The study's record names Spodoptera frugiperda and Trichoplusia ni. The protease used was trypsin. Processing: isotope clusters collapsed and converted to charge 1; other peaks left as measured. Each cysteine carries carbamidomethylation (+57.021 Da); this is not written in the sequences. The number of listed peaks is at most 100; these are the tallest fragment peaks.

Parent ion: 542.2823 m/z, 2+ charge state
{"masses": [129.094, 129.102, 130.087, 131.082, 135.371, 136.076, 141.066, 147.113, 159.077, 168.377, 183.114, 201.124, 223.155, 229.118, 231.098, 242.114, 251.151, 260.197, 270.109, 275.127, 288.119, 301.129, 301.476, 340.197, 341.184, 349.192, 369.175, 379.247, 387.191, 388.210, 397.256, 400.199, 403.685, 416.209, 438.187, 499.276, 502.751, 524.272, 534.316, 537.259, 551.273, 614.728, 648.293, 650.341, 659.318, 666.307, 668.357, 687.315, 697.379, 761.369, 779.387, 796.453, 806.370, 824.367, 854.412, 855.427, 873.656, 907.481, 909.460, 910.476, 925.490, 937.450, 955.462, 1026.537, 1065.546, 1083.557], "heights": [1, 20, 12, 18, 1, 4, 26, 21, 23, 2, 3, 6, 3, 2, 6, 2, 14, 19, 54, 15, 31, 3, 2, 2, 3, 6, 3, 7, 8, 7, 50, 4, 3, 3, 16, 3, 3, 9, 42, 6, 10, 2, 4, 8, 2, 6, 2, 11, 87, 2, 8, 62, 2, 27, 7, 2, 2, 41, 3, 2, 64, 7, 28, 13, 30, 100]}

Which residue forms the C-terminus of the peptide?
Lysine, K.

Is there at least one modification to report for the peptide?
Modifications to report: none.

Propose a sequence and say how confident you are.
- GTEVYHHLK | 0.99

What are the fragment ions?
147.113 (y1), 260.197 (y2), 397.256 (y3), 534.316 (y4), 697.379 (y5), 349.192 (y5(2+)), 796.453 (y6), 925.490 (y7), 1026.537 (y8), 159.077 (b2), 288.119 (b3), 387.191 (b4), 687.315 (b6), 824.367 (b7), 937.450 (b8), 129.102 (y1-18), 130.087 (y1-17), 379.247 (y3-18), 907.481 (y7-18), 141.066 (b2-18), 270.109 (b3-18), 369.175 (b4-18), 806.370 (b7-18), 403.685 (b7-18(2+)), 131.082 (a2), 659.318 (a6), 909.460 (a8), 1083.557 (precursor), 201.124 (internal EV-28), 223.155 (internal HL-28), 229.118 (internal EV), 231.098 (internal TE), 251.151 (internal HL), 275.127 (internal HH), 301.129 (internal YH), 388.210 (internal HHL), 400.199 (internal VYH), 438.187 (internal YHH), 537.259 (internal VYHH), 551.273 (internal YHHL), 136.076 (immonium Y)

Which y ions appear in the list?
y1, y2, y3, y4, y5, y6, y7 and y8.

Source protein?
Enolase (LOC113499004, A0A7E5W4D4, Trichoplusia ni), residues 185 to 193; the same sequence is also encoded elsewhere (other genes: 1).

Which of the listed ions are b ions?
b2, b3, b4, b6, b7 and b8.

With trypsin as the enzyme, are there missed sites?
No site was missed.